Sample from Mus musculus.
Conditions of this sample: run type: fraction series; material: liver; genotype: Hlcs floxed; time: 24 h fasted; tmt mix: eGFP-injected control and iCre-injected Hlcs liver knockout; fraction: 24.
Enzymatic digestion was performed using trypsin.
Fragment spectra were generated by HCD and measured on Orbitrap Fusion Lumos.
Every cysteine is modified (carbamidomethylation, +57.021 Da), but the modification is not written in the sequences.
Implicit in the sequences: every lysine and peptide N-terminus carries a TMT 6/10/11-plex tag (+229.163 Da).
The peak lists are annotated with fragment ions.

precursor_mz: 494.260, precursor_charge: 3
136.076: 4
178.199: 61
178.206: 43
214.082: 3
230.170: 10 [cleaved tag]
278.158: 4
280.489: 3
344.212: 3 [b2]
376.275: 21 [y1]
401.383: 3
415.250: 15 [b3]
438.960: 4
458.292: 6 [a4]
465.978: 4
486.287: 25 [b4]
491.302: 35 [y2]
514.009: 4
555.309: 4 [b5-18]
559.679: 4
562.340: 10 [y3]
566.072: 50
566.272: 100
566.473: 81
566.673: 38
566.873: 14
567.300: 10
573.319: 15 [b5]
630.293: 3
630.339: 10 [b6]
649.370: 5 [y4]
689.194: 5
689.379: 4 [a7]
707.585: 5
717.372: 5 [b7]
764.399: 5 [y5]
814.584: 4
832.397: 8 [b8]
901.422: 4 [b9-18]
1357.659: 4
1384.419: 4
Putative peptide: GGAASGSDSADK
Match probability: 0.99
Explained intensity: 29%; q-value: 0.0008; Protein match: Peptidyl-prolyl cis-trans isomerase NIMA-interacting 4 (Pin4, Q9CWW6); Measured neutral mass: 1479.758 Da